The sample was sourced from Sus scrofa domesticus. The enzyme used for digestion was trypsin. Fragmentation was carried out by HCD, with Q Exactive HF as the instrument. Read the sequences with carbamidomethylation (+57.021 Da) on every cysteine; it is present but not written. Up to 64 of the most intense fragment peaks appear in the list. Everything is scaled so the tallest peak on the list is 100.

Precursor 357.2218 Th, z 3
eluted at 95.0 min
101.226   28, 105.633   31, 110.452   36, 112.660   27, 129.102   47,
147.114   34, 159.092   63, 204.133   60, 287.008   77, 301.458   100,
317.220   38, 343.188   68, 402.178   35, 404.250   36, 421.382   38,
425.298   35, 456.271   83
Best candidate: WRIPISLGK, near certain, 99%
Mods: none
Formula: C51H84N14O11
Calculated mass: 1068.6444 Da
Mass error: -0.8 ppm
Share of listed intensity explained: 51%
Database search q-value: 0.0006
Order not fixed by the main ion series: W1-R2, P4-I5
Matched peaks:
mz,ion
129.102,y1-H2O+
147.114,y1+
159.092,W immonium
204.133,y2+
317.220,y3+
343.188,b2+
404.250,y4+
456.271,b3+